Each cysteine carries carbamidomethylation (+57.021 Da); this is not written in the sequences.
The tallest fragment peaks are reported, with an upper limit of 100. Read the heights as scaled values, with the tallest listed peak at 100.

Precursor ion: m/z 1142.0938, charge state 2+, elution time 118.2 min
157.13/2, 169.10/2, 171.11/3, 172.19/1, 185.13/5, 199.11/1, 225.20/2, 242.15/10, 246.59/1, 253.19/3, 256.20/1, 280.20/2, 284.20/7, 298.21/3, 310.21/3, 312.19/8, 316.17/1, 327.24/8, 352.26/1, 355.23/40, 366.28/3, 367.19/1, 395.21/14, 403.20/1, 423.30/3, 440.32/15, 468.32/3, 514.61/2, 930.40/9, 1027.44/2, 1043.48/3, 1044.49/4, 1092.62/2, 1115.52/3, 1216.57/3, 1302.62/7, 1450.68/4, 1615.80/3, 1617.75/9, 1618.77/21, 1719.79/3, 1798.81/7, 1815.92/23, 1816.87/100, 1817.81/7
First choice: ALLGIPTPAFSTALSWFDGYR
Assignment confidence: 90%
Could also be: none
Mods: none; Elemental formula: C109H159N25O29; Explained intensity: 40%; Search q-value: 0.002; From protein: 6-phosphogluconate dehydrogenase, decarboxylating (SMACR_02832, A0A8S9A005); Taxon: Sordaria macrospora; Neutral mass: 2282.173 Da; Specificity: one end was not made by the enzyme
Annotation: 395.21 y3 | 930.40 y7 | 1043.48 y8 | 1302.62 y11 | 1617.75 y14 | 185.13 b2 | 298.21 b3 | 355.23 b4 | 468.32 b5 | 1798.81 y16-NH3 | 280.20 b3-H2O | 157.13 a2 | 327.24 a4 | 440.32 a5 | 284.20 int(LLG) | 312.19 int(IPT) | 316.17 int(PAF)

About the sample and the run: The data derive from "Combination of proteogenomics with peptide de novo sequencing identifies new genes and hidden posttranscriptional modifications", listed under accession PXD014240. Source organism: Sordaria macrospora. Recorded for this sample: strain: R19027 (wild type); genotype: wild type; genome: PRJNA391581; material: mycelium; time: 7 days; medium: BMM liquid medium; method: trypsin digestion, pH 8. The proteins were cleaved with trypsin.